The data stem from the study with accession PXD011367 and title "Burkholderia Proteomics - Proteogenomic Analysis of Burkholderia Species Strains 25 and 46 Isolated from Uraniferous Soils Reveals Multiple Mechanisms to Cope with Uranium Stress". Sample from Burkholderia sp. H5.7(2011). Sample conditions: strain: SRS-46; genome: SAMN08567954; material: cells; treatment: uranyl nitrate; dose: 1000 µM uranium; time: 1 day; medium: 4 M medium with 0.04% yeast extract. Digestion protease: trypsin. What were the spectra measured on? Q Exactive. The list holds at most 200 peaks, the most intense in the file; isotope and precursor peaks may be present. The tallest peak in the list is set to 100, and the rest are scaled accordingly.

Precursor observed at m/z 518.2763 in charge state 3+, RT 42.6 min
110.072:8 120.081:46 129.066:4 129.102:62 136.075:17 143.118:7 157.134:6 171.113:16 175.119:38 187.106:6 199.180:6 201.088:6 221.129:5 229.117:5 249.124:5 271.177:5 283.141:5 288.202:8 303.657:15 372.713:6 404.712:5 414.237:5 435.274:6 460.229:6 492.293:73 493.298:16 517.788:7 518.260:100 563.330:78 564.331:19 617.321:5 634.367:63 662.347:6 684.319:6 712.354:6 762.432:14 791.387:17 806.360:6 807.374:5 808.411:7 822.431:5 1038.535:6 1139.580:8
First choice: LGDKTFEQAAGFLR
Conf.: 0.99
Also possible: n/a
Modified residues: none; Calculated monoisotopic mass: 1551.8045 Da; Error: +1.6 ppm; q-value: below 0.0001; Observed mass: 1551.807 Da
Marked peaks:
Imm-F 120.081
internal AG 129.066
a2 143.118
b2 171.113
y1 175.119
internal TF-CO 221.129
internal TF 249.124
y2-NH3 271.177
y2 288.202
b4 414.237
y3 435.274
b8 2+ 460.229
y4 492.293
y4 iso1 493.298
y5 563.330
y5 iso1 564.331
y6 634.367
b6 662.347
y7 762.432
b7 791.387
y9 1038.535
y10 1139.580